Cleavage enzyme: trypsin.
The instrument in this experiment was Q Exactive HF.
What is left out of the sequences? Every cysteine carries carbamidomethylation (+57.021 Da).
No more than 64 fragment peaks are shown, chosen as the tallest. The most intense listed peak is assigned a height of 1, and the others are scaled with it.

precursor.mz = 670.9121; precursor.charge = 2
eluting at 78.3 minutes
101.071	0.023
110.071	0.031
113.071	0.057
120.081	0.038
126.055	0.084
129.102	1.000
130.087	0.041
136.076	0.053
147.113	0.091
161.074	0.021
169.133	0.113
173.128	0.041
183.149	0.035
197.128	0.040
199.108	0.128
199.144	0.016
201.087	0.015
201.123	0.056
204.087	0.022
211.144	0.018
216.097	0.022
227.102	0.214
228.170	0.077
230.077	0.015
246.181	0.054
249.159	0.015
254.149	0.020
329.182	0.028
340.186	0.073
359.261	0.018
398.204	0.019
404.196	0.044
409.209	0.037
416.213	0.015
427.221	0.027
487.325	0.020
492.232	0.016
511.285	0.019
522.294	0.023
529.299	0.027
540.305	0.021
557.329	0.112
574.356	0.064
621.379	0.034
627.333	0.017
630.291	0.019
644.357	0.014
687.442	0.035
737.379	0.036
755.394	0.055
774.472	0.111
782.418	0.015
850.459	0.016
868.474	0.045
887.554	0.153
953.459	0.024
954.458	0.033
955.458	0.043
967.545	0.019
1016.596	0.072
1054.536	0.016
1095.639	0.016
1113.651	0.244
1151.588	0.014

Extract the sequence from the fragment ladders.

The neutral mass calculated from the precursor m/z 670.9121 and charge 2+ is 1339.810 Da.

Here is the y series, read from the C-terminus and starting from water plus a proton (19.018):
y1 147.113: +128.095 = K
y2 246.181: +99.068 = V
y3 359.261: +113.080 = L/I
y4 487.325: +128.064 = Q
y5 574.356: +87.031 = S
y6 687.442: +113.086 = L/I
y7 774.472: +87.030 = S
y8 887.554: +113.082 = L/I
y9 1016.596: +129.042 = E
y10 1113.651: +97.055 = P
Interval from the last y ion to the full peptide (MH+): 227.17 = perhaps K + V (order unknown)

b series | from N-terminus | start H+ (1.007):
b2 228.170: +227.163 = perhaps K + V (order unknown)
b? 1095.639: +867.469 = an unassigned stretch
Gap between the last b ion and the whole peptide (MH+, less water): 227.17 = perhaps K + V (order unknown)

Result: <227.163>PELSLSQLVK, incomplete where a mass is shown. L is written for L/I.

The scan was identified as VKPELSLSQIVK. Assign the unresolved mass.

227.163: VK, 227.163 by calculation
Peptide mass: 1339.808 Da (calculated).

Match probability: 99%
Interpreted peaks: y1 147.113; y2 246.181; y3 359.261; y4 487.325; y5 574.356; y6 687.442; y7 774.472; y8 887.554; y9 1016.596; y10 1113.651; y10²⁺ 557.329; y11²⁺ 621.379; b2 228.170; b10 1095.639; y1-H2O 129.102; y1-NH3 130.087; b2-NH3 211.144; internal LSQ 329.182; internal PEL 340.186; internal SLSQ 416.213; internal PELS 427.221; internal PELSL 540.305; internal PELSLS 627.333; imm(Q) 101.071